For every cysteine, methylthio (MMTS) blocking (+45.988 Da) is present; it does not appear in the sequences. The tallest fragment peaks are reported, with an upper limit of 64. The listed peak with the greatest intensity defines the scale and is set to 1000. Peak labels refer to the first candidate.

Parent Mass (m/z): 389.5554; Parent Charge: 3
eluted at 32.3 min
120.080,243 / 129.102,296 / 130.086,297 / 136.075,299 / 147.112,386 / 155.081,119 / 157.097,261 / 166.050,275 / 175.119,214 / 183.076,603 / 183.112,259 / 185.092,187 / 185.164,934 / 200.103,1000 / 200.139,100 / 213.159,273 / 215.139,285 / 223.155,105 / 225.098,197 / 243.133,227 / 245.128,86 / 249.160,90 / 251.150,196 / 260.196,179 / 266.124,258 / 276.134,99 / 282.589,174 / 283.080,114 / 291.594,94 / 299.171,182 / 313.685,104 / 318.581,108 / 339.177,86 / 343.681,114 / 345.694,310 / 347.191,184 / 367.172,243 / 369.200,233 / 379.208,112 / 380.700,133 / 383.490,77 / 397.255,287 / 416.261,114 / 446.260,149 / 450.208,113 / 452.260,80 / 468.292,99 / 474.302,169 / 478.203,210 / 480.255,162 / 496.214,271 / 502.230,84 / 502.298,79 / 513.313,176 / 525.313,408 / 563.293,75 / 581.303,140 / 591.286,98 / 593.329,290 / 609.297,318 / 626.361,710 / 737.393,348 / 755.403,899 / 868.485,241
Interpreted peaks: 129.102 [y1-H2O+] | 130.086 [y1-NH3+] | 147.112 [y1+] | 183.076 [b2-NH3+] | 200.103 [b2+] | 260.196 [y2+] | 266.124 [internal GAH] | 299.171 [b3+] | 313.685 [y6++] | 367.172 [internal TGAH] | 369.200 [y7-H2O++] | 379.208 [internal GAHI] | 397.255 [y3+] | 468.292 [y4+] | 525.313 [y5+] | 626.361 [y6+] | 737.393 [y7-H2O+] | 755.403 [y7+] | 868.485 [y8+]
Possible peptides:
#1 AQVIETGAHIK (99%)
PTMs: none; Calculated mass: 1165.6455 Da; Matched intensity: 45%; Backbone bonds with an ion: 9 of 10

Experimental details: Source organism: Marchantia polymorpha. Enzyme: trypsin. Measured on Orbitrap Exploris 480 (HCD).